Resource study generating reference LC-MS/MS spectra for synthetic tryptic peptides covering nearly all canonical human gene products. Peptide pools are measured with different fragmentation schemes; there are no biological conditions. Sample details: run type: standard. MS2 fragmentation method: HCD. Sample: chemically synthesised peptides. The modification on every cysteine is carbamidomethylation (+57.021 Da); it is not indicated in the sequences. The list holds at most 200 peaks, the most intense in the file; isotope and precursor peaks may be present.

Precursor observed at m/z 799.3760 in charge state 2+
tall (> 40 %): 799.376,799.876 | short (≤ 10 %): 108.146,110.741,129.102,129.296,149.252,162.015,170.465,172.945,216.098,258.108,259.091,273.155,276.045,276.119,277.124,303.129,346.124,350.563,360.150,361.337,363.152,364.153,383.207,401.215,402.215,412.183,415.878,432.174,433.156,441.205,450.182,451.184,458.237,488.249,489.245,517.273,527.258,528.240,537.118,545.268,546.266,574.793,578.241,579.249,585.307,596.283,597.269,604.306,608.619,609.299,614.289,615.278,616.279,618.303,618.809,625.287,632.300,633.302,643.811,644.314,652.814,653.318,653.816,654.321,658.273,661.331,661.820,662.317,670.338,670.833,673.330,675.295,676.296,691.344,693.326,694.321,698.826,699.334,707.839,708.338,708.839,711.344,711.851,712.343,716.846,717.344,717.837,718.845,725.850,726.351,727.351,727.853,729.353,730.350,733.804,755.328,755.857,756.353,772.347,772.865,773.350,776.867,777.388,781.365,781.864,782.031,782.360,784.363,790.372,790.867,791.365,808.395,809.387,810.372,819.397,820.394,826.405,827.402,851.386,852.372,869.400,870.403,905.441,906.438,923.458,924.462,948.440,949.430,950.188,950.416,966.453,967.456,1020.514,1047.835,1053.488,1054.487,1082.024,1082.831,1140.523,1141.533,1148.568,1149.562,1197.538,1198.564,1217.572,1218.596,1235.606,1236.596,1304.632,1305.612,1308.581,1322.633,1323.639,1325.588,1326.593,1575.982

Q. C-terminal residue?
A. The residue is glutamate (E).

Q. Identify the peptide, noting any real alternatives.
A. SGKQGSSPPPPQSSQE 0.99

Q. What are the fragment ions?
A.
- 216.098: internal-QS
- 258.108: y2-H2O
- 259.091: y2-NH3
- 273.155: b3
- 276.119: y2
- 277.124: y2 13C
- 303.129: internal-QSS
- 346.124: y3-NH3
- 360.150: internal-QGSS
- 363.152: y3
- 364.153: y3 13C
- 383.207: b4-H2O
- 401.215: b4
- 402.215: b4 13C
- 432.174: y4-H2O
- 433.156: y4-NH3
- 441.205: b5-NH3
- 450.182: y4
- 451.184: y4 13C
- 458.237: b5
- 517.273: a6
- 527.258: b6-H2O
- 528.240: b6-NH3
- 545.268: b6
- 574.793: b12 2+
- 578.241: y5
- 604.306: a7
- 609.299: b13-H2O 2+
- 614.289: b7-H2O
- 615.278: b7-NH3
- 616.279: b7-NH3 13C
- 618.303: b13 2+
- 618.809: b13 2+ 13C
- 632.300: b7
- 633.302: b7 13C
- 652.814: b14-H2O 2+
- 653.318: b14-H2O 2+ 13C
- 653.816: b14-H2O 2+ 13C2
- 654.321: b14-H2O 2+ 13C3
- 658.273: y6-NH3
- 661.820: b14 2+
- 662.317: b14 2+ 13C
- 675.295: y6
- 676.296: y6 13C
- 711.344: b8-H2O
- 712.343: b8-H2O 13C
- 716.846: b15-H2O 2+
- 717.344: b15-H2O 2+ 13C
- 725.850: b15 2+
- 726.351: b15 2+ 13C
- 729.353: b8
- 730.350: b8 13C
- 755.328: y7-NH3
- 755.857: y15 2+
- 756.353: y15 2+ 13C
- 772.347: y7
- 773.350: y7 13C
- 790.372: precursor-H2O 2+
- 790.867: precursor-NH3 2+
- 791.365: precursor-NH3 2+ 13C
- 799.376: precursor 2+
- 799.876: precursor 2+ 13C
- 808.395: b9-H2O
- 826.405: b9
- 827.402: b9 13C
- 851.386: y8-H2O
- 852.372: y8-NH3
- 869.400: y8
- 870.403: y8 13C
- 905.441: b10-H2O
- 906.438: b10-NH3
- 923.458: b10
- 924.462: b10 13C
- 948.440: y9-H2O
- 949.430: y9-NH3
- 966.453: y9
- 967.456: y9 13C
- 1020.514: b11
- 1053.488: y10
- 1054.487: y10 13C
- 1140.523: y11
- 1141.533: y11 13C
- 1148.568: b12
- 1149.562: b12 13C
- 1197.538: y12
- 1235.606: b13
- 1304.632: b14-H2O
- 1305.612: b14-NH3
- 1308.581: y13-NH3
- 1322.633: b14
- 1323.639: b14 13C
- 1325.588: y13
- 1326.593: y13 13C

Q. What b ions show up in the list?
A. b3, b4, b5, b6, b7, b8, b9, b10, b11, b12, b13, b14 and b15.